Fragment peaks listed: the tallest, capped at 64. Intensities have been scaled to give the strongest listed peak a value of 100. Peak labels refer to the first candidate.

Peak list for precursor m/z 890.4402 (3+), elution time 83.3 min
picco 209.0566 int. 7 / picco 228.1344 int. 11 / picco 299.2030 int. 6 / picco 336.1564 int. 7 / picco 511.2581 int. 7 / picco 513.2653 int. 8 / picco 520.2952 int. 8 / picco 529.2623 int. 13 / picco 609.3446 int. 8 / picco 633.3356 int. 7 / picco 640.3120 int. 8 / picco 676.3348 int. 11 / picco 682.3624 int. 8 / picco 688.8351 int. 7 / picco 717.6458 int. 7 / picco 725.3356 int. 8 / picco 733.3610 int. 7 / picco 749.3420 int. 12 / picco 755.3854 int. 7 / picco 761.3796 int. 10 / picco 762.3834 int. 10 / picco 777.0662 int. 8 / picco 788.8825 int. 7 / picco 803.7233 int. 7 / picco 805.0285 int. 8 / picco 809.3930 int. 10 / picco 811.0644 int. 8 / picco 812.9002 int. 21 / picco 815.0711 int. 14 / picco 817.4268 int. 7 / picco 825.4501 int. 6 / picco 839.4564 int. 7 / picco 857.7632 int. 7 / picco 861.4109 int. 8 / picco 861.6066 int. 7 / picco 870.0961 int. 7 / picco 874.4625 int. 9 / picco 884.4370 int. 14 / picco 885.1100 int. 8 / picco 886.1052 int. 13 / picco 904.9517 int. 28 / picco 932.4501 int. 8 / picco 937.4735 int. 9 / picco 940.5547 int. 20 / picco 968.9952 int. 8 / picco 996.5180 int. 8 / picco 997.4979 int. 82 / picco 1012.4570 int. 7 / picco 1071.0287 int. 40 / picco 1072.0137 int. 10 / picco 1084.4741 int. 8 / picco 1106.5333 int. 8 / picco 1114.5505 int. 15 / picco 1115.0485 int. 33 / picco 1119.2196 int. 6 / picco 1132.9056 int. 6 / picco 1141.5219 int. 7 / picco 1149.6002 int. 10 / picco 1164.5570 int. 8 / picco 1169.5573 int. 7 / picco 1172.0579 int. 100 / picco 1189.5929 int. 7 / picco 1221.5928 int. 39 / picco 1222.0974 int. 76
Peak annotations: -
Matches: no peptide assigned

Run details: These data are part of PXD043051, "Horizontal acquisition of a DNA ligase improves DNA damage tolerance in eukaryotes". Taxonomy: Adineta vaga. Conditions of this sample: material: whole animal soluble protein extract. Protease used: trypsin. Mass spectrometer used: timsTOF Pro.